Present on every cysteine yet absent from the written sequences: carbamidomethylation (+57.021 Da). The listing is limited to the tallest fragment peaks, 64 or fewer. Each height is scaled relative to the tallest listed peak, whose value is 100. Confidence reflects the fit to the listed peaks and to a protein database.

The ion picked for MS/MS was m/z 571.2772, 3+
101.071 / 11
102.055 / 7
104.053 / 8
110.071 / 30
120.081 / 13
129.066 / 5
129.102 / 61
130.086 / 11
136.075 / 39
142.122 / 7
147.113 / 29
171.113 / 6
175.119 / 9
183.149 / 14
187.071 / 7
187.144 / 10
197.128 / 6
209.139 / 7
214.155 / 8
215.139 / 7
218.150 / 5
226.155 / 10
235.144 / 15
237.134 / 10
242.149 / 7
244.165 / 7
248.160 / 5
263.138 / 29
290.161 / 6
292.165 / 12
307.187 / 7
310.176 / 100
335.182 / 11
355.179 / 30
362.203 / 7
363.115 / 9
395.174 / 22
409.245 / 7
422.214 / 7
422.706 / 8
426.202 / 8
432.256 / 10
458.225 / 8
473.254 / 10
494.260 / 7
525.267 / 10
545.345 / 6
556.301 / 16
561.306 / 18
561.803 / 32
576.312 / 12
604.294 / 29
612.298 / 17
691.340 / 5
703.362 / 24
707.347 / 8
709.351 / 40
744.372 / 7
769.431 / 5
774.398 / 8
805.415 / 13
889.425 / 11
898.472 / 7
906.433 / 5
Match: KLCAMVADNPSYNTK
Posterior probability: 99%
Runners-up: n/a
Precursor error: +1.7 ppm; Backbone bonds with an ion: 11 of 14; From protein: DNA ligase 3 (LIG3, P49916); Position in protein: 268-282; Residues whose order the peaks leave open: K1-A4
Annotated peaks: 104.053 -> M immonium; 129.102 -> y1-H2O; 130.086 -> y1-NH3; 136.075 -> Y immonium; 147.113 -> y1; 248.160 -> y2; 263.138 -> y4^2; 355.179 -> y6^2; 362.203 -> y3; 363.115 -> int(CAM); 473.254 -> b4; 525.267 -> y4; 604.294 -> b5; 612.298 -> y5; 691.340 -> y6-H2O; 703.362 -> b6; 709.351 -> y6; 774.398 -> b7; 889.425 -> b8

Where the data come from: The sample derives from Homo sapiens. Recorded for this sample: method: strong cation exchange fractionation; extract: strong cation exchange peptide fraction; fraction: SCX fraction X. The digest was prepared with trypsin. Fragmentation was done with HCD.